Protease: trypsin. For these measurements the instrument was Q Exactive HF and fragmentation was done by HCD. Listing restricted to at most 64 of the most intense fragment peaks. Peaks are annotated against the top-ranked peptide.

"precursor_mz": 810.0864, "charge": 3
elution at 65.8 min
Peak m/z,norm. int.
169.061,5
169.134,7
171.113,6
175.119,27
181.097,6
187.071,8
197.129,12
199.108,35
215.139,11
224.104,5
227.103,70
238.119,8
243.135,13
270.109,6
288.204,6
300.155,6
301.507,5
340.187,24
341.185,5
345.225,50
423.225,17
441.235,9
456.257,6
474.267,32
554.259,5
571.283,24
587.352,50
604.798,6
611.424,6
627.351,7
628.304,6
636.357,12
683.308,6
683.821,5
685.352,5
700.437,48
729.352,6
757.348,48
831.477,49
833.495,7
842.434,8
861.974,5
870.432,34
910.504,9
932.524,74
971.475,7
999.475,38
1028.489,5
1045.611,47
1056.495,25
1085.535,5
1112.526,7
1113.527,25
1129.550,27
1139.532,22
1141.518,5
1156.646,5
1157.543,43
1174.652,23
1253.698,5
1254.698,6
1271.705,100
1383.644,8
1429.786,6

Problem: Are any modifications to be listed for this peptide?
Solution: None to report.

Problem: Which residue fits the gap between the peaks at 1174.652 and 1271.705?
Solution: Gap: 97.053 | Match: proline (P) | Residue mass: 97.053

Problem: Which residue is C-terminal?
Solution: Arginine, i.e. R.

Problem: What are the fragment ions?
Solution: int GE-H2O (169.061), b(2) (171.113), y(1) (175.119), int TP-H2O (181.097), int GE (187.071), int LT-H2O (197.129), int TP (199.108), int LT (215.139), int PE (227.103), int EL (243.135), y(2) (288.204), int GEL (300.155), int PEL (340.187), y(3) (345.225), int TPEL (441.235), b(4) (456.257), y(4) (474.267), b(5)-NH3 (554.259), b(5) (571.283), y(5) (587.352), y(11)-H2O++ (627.351), b(6) (628.304), y(11)++ (636.357), y(6) (700.437), a(7) (729.352), b(7) (757.348), y(7) (831.477), a(8) (842.434), b(8) (870.432), y(8) (932.524), a(9) (971.475), b(9) (999.475), y(9) (1045.611), b(10) (1056.495), a(11) (1129.550), b(11)-H2O (1139.532), y(10)-H2O (1156.646), b(11) (1157.543), y(10) (1174.652), y(11)-H2O (1253.698), y(11)-H2O isotope (1254.698), y(11) (1271.705), b(13) (1383.644), y(13) (1429.786)

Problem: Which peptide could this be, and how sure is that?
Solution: GLREDGELEGTPELTMLLEGLR (99%)

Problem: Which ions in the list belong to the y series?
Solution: y1, y2, y3, y4, y5, y6, y7, y8, y9, y10, y11 and y13.

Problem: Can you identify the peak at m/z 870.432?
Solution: The peak at m/z 870.432 is the ion b(8), which here means the first 8 residues (GLREDGEL), charge 1+.